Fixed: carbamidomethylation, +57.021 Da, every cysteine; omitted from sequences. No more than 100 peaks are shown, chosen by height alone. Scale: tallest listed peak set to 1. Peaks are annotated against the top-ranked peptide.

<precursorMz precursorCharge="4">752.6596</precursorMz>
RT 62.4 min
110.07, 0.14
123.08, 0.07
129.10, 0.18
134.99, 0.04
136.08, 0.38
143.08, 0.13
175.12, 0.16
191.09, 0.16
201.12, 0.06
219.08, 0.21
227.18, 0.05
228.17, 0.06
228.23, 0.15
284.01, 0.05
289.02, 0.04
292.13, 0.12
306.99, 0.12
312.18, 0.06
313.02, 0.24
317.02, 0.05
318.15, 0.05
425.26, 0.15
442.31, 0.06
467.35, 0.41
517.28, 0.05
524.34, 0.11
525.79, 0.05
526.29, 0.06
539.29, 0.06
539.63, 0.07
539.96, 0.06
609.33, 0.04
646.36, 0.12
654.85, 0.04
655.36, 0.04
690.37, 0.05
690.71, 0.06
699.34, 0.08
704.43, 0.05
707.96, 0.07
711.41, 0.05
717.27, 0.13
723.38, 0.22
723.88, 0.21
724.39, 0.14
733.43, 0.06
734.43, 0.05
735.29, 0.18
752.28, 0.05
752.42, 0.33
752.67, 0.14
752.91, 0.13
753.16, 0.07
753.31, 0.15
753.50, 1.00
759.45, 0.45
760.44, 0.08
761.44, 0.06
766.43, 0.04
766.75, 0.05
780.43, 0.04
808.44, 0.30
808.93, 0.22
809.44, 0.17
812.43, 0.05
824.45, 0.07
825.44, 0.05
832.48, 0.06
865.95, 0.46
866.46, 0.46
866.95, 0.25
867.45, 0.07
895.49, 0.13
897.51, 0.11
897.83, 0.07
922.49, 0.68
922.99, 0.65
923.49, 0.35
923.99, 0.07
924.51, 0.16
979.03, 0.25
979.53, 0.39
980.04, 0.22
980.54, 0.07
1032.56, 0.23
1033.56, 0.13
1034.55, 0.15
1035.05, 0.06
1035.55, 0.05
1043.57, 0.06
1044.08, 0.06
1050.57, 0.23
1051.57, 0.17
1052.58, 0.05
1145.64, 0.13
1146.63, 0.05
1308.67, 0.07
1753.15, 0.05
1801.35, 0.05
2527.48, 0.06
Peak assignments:
- y1, 175.12
- y2, 312.18
- y3, 425.26
- y4, 524.34
- y6, 824.45
- y7, 895.49
- y8, 1032.56
- y9, 1145.64
- y10^2, 654.85
- y11^2, 723.38
- y13^2, 808.44
- y13^3, 539.29
- y14^2, 865.95
- y16^2, 979.03
- y20^3, 825.44
- b2, 219.08
- b3, 318.15
- b6, 646.36
- b7, 759.45
- b8, 922.49
- b9, 1050.57
- b9^2, 525.79
- y17-NH3^2, 1034.55
- b9-NH3^2, 517.28
- b17-NH3^2, 979.53
- a2, 191.09
- internal SL, 201.12
- internal LL, 227.18
- internal VK, 228.17
- internal YQ, 292.13
- internal KSLL, 442.31
- imm. H, 110.07
- imm. Y, 136.08
- b9^2 13C, 526.29
- y13^3 13C, 539.63
- y13^3 13C2, 539.96
- y11^2 13C, 723.88
- y11^2 13C2, 724.39
- b7 13C, 760.44
- b7 13C2, 761.44
- y13^2 13C, 808.93
- y13^2 13C2, 809.44
- y14^2 13C, 866.46
- y14^2 13C2, 866.95
- y14^2 13C3, 867.45
- b8 13C, 923.49
- b8 13C2, 924.51
- y8 13C, 1033.56
- y17-NH3^2 13C, 1035.05
- y17-NH3^2 13C2, 1035.55
- b9 13C, 1051.57
- b9 13C2, 1052.58
- y9 13C, 1146.63
Match: SMVKSLLYQILDGIHYLHANWVLHR via the M+1 peak (probable, 90%)
Protein's organism: Homo sapiens | Order not shown by the fragments: S1-M2, K4-S5, G13-I14, N20-W21

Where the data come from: Sample: Homo sapiens. The digest was prepared with trypsin. Fragmentation used: HCD.